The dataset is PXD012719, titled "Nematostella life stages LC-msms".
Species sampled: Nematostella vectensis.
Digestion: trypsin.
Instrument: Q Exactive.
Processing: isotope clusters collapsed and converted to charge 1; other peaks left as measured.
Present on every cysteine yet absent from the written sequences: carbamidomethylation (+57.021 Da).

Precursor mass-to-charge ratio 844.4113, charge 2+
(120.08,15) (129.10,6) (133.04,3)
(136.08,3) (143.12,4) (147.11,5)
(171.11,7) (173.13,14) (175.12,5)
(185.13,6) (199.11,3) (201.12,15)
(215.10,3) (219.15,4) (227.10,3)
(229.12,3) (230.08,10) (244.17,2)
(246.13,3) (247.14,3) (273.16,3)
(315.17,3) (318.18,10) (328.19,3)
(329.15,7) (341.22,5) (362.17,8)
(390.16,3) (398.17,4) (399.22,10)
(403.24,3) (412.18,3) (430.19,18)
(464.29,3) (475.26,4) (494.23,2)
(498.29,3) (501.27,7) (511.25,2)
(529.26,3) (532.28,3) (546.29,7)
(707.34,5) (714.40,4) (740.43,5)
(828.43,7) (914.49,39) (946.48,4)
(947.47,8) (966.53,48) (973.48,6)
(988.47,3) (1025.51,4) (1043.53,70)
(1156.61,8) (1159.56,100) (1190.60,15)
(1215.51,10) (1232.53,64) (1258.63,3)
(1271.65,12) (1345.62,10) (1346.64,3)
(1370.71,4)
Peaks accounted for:
175.12,y1
947.47,y7
1159.56,y9
1258.63,y10
201.12,b2
315.17,b3
430.19,b4
529.26,b5
412.18,b4-H2O
511.25,b5-H2O
173.13,a2
501.27,a5
329.15,int. NDV
Proposed peptide: SINDVPDEMNWVIR
Est. probability: 0.65
Runners-up: another sequence or form (0.35)
Neutral mass: 1686.808 Da